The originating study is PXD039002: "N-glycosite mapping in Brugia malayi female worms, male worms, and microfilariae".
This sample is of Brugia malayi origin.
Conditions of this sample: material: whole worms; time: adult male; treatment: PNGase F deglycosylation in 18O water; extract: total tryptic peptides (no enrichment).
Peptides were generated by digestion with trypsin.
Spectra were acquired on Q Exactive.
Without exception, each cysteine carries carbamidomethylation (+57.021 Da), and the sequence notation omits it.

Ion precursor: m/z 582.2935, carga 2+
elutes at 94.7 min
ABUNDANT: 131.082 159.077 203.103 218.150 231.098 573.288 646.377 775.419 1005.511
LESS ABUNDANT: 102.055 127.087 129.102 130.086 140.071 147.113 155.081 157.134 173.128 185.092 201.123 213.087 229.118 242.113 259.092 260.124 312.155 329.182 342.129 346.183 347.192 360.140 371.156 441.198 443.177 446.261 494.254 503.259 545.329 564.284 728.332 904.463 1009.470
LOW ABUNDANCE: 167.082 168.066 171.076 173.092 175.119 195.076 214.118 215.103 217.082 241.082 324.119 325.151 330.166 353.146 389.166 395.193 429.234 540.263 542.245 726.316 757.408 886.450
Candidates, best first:
1. SATEETVVEAK (near certain, 99%)
Elemental formula: C48H82N12O21
Bonds covered: 9 of 10
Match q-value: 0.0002
Protein match: Bm5950, isoform a (Bm5950, A0A0J9XPZ5)
Residues: 626-636
Protein's organism: Brugia malayi
Measured neutral mass: 1162.572 Da
Matched peaks: 131.082 a2; 159.077 b2; 775.419 y7; 231.098 int(TE); 218.150 y2; 573.288 prec-H2O++; 203.103 int(TE-CO); 646.377 y6; 1005.511 y9; 347.192 y3; 904.463 y8; 213.087 int(TE-H2O); 329.182 y3-H2O; 446.261 y4; 129.102 y1-H2O; 147.113 y1; 503.259 y9++; 201.123 y2-NH3; 242.113 b3-H2O; 130.086 y1-NH3; 545.329 y5; 260.124 b3; 342.129 int(TEE-H2O); 102.055 E immonium; 155.081 int(AT-H2O); 494.254 y9-H2O++; 360.140 int(TEE); 229.118 int(VE); 371.156 b4-H2O; 259.092 int(EE); 330.166 y3-NH3; 173.092 int(AT); 757.408 y7-H2O; 241.082 int(EE-H2O); 429.234 y4-NH3; 389.166 b4; 886.450 y8-H2O